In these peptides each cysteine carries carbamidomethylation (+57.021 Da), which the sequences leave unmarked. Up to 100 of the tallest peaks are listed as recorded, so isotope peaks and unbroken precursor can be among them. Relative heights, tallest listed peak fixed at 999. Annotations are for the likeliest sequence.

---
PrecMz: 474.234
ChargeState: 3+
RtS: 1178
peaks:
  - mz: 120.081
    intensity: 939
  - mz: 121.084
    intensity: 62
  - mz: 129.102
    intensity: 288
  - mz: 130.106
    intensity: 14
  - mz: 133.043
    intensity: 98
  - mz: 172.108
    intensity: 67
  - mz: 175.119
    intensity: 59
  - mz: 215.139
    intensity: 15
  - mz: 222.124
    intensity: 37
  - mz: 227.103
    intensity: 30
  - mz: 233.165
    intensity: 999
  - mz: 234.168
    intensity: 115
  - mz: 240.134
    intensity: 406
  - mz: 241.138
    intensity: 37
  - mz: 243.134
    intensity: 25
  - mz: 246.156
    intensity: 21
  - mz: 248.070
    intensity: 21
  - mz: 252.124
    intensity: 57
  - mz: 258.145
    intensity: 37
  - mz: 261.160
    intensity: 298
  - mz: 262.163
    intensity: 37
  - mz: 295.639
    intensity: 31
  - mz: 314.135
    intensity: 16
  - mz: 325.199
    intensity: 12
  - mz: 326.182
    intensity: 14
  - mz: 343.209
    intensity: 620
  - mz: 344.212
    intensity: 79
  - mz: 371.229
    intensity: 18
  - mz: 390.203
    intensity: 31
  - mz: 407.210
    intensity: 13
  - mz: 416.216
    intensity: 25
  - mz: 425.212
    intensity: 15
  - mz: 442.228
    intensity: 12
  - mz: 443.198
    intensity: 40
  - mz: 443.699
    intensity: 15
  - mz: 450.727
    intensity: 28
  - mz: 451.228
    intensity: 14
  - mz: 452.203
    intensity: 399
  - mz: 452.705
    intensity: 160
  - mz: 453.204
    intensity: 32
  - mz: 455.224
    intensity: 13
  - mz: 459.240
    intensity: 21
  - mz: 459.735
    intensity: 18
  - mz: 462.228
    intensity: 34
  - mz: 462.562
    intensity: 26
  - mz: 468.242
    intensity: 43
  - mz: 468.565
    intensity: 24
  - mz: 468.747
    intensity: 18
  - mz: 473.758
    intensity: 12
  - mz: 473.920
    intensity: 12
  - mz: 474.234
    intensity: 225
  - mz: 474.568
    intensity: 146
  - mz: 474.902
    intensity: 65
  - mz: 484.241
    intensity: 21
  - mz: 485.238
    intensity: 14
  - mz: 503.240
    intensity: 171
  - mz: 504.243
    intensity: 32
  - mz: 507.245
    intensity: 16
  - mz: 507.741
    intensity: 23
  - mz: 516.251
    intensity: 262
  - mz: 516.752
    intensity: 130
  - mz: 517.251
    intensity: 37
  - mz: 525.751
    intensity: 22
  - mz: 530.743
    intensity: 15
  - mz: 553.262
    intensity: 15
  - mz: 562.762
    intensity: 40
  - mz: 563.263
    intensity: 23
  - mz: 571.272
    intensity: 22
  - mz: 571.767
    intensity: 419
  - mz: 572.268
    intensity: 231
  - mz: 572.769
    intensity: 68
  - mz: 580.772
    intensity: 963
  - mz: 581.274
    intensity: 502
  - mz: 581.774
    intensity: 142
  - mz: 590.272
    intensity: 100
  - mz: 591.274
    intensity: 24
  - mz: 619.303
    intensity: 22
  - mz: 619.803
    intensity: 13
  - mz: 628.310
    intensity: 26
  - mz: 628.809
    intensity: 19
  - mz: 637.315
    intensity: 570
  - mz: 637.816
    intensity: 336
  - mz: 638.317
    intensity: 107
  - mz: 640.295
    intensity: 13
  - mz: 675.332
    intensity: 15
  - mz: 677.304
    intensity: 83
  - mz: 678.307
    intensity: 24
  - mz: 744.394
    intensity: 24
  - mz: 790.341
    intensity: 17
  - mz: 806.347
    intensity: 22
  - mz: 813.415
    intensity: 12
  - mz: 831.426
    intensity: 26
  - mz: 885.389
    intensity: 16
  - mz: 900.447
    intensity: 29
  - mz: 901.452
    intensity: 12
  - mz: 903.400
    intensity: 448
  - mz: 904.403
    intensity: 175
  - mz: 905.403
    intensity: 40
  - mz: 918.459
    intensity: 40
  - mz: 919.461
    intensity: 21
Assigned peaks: y1 = 175.119, y2 = 246.156, y3 = 343.209, y3 2+ = 172.108, y4 = 503.240, y4 2+ = 252.124, y5 = 590.272, y5 2+ = 295.639, y6 = 677.304, y7 = 806.347, y8 = 903.400, y8 2+ = 452.203, y9 2+ = 516.251, y10 2+ = 580.772, y11 2+ = 637.315, y11 3+ = 425.212, b2 = 261.160, b3 = 390.203, b6 = 744.394, b7 = 831.426, b7 2+ = 416.216, b8 = 918.459, b8 2+ = 459.735, y3-H2O = 325.199, y3-NH3 = 326.182, y8-H2O = 885.389, y8-H2O 2+ = 443.198, y9-H2O 2+ = 507.245, y9-NH3 2+ = 507.741, y10-H2O 2+ = 571.767, y11-H2O 2+ = 628.310, b7-H2O = 813.415, b7-H2O 2+ = 407.210, b8-H2O = 900.447, b8-H2O 2+ = 450.727, b9-H2O 2+ = 530.743, a2 = 233.165, prec-NH3 3+ = 468.565, prec 3+ = 474.234, int. LE-CO = 215.139, int. PE = 227.103, int. EK-H2O = 240.134, int. LE = 243.134, int. SC = 248.070, int. EK = 258.145, int. PES = 314.135, int. LEK = 371.229, int. KPES = 442.228, int. EKPE = 484.241, immonium F = 120.081, immonium C(cam) = 133.043, immonium F iso1 = 121.084, a2 iso1 = 234.168, int. EK-H2O iso1 = 241.138, b2 iso1 = 262.163, y3 iso1 = 344.212, y8-H2O 2+ iso1 = 443.699, b8-H2O 2+ iso1 = 451.228, y8 2+ iso1 = 452.705, y8 2+ iso2 = 453.204, prec 3+ iso1 = 474.568, prec 3+ iso2 = 474.902, y4 iso1 = 504.243, y9 2+ iso1 = 516.752, y9 2+ iso2 = 517.251, y10-H2O 2+ iso1 = 572.268, y10-H2O 2+ iso2 = 572.769, y10 2+ iso1 = 581.274, y10 2+ iso2 = 581.774, y5 iso1 = 591.274, y11-H2O 2+ iso1 = 628.809, y11 2+ iso1 = 637.816, y11 2+ iso2 = 638.317, y6 iso1 = 678.307, b8-H2O iso1 = 901.452, y8 iso1 = 904.403, y8 iso2 = 905.403, b8 iso1 = 919.461
Likeliest peptide: FLEKPESSCPAR - 99%
Modifications: only the fixed ones; Molecular formula: C61H97N17O20S; Backbone bonds with an ion: 11 of 11; Stretches of unproven order: none

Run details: Sample conditions: run type: standard. Fragmentation technique: HCD. The sample consists of synthetic peptides.